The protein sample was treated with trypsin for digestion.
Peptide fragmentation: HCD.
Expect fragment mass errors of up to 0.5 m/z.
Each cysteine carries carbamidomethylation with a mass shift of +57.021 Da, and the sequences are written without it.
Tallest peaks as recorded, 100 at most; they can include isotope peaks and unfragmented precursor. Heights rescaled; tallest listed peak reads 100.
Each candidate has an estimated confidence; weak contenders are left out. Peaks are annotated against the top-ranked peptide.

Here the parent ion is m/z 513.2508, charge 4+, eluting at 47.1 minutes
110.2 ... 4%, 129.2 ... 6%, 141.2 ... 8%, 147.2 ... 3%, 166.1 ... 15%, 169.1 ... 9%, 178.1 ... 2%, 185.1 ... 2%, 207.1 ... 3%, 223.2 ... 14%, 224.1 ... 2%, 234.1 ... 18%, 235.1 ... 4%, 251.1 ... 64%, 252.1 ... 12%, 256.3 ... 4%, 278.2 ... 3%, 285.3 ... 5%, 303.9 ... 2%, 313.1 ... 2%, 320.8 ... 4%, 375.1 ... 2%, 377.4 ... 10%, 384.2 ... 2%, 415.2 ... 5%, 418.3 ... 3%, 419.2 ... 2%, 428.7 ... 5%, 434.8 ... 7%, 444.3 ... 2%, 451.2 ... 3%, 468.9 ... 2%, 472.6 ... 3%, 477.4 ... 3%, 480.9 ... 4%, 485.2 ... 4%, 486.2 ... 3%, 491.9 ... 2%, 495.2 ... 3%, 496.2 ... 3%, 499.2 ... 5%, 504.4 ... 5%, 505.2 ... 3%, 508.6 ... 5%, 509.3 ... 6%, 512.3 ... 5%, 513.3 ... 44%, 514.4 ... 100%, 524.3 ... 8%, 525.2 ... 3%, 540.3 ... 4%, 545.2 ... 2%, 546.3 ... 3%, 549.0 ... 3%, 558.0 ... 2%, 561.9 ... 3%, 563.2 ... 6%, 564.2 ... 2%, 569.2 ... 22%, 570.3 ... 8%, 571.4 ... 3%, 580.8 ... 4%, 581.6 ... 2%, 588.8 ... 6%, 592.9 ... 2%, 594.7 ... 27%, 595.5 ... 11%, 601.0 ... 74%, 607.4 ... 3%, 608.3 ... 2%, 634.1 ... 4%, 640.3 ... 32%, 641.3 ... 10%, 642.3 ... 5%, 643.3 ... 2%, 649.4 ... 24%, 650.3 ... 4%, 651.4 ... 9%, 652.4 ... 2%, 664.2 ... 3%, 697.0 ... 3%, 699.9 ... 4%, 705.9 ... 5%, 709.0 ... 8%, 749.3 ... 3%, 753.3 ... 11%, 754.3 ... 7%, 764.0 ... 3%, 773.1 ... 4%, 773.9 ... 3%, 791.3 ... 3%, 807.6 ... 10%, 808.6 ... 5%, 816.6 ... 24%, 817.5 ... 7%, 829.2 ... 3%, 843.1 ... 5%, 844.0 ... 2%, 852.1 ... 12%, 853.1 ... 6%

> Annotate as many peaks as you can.
147.2: y1 +K, 278.2: y2 +M, 415.2: y3 +H, 569.2: y5 +GP, 640.3: y6 +A, 753.3: y7 +L, 377.4: y7^2, 651.4: y11^2, 434.8: y11^3, 709.0: y12^2 +D, 816.6: y15^2 +SGA, 852.1: y16^2 +A, 601.0: y17^3 +P, 251.1: b2 +LH, 563.2: b6, 749.3: b8 +AD, 649.4: b12^2, 223.2: a2, 564.2: b6 isotope, 570.3: y5 isotope, 641.3: y6 isotope, 754.3: y7 isotope

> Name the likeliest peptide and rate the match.
LHPASGADSKDW(+31.99)LAGPHMK
Confidence: 90%

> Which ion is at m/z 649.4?
For m/z 649.4, the assignment is b12^2: the first 12 residues (LHPASGADSKDW), charge 2+.

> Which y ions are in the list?
y1, y2, y3, y5, y6, y7, y11, y12, y15, y16 and y17.

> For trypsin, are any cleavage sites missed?
Total missed: 1 (after K10).